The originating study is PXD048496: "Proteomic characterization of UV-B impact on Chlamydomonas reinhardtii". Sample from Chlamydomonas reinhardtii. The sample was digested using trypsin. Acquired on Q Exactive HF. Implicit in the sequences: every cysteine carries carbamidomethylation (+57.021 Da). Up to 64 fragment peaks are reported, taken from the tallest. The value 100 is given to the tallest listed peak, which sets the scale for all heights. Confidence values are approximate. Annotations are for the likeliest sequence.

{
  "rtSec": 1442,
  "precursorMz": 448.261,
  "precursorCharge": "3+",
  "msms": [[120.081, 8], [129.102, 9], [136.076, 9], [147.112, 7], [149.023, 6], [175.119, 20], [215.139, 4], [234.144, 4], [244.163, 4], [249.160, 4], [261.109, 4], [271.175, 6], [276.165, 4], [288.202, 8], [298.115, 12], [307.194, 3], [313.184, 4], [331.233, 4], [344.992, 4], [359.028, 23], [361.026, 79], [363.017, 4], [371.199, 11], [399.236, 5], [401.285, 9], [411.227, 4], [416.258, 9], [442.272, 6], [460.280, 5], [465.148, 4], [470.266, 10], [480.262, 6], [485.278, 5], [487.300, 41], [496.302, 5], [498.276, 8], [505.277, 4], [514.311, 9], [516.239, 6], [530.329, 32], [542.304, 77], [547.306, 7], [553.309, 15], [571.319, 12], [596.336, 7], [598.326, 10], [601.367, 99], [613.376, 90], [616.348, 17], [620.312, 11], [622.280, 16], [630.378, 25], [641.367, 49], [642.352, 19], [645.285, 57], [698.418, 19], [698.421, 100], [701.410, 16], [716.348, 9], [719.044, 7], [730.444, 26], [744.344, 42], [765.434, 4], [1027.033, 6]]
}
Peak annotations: y1 +K (147.112), y3 +AL (331.233), y4 +E (460.280), y6 +GI (630.378), y7 +A (701.410), b4 (470.266), b5 +T (571.319), b6 +A (642.352), y1-H2O (129.102), y4-H2O (442.272), y10-NH3²⁺ (485.278), b5-H2O (553.309)
Proposed peptide: AREITAAGIEALK
Probability: 0.90
Mods: none
Chemical formula: C58H103N17O19
Bonds covered: 7 of 12
Looks chimeric with: IRNTGVPAELLR, 3+, precursor 446.93. Ions: y1 (175.119), y2 (288.202), y3 (401.285), y4 (530.329), b5 (542.304), y5 (601.367), b6 (641.367), y6 (698.418)